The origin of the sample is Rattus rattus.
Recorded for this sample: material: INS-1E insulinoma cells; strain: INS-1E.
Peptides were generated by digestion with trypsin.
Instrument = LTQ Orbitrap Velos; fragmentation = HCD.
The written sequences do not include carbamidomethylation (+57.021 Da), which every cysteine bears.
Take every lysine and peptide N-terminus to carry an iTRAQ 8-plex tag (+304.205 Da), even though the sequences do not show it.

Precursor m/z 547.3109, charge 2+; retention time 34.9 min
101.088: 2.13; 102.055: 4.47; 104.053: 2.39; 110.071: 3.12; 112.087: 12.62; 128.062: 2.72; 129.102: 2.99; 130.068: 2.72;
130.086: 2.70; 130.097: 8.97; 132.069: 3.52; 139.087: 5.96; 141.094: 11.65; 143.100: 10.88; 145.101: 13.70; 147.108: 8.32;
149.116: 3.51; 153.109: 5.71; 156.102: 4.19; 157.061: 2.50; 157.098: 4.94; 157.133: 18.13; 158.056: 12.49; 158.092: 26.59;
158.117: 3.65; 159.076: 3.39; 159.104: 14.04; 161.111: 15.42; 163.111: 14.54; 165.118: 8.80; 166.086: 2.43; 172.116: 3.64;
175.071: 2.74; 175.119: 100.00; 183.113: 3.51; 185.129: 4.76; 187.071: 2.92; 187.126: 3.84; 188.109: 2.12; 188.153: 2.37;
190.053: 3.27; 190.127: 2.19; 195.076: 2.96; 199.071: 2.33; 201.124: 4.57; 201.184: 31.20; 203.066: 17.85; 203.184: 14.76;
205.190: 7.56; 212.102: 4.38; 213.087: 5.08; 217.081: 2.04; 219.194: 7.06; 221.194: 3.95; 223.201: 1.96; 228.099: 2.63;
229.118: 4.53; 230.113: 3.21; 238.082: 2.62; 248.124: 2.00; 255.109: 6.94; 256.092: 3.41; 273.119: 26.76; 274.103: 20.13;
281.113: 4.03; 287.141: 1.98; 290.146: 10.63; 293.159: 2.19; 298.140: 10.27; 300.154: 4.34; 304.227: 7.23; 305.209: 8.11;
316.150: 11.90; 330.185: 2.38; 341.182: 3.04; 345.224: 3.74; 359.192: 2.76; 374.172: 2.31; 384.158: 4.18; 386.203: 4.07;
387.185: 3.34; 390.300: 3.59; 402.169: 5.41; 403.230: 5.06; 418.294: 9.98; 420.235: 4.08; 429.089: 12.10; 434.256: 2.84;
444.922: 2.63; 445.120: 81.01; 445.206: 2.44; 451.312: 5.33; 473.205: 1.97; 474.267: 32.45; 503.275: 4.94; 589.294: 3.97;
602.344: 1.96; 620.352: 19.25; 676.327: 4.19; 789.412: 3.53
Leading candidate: ISDAIDR
ID confidence: 0.99
Mods: only the fixed ones | Error: -0.9 ppm | Share of listed intensity explained: 36% | Bonds covered: 6 of 6 | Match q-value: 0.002 | Order taken from the database: none
Marked peaks: 175.119: y1; 474.267: y4; 273.119: y2-NH3; 158.092: y1-NH3; 274.103: int SDA; 620.352: b3; 112.087: imm. R-NH3; 290.146: y2; 418.294: b1; 305.209: intact tag; 403.230: y3; 300.154: int DAI; 676.327: y6; 386.203: y3-NH3; 589.294: y5; 390.300: a1; 256.092: int SDA-H2O; 387.185: int SDAI; 602.344: b3-H2O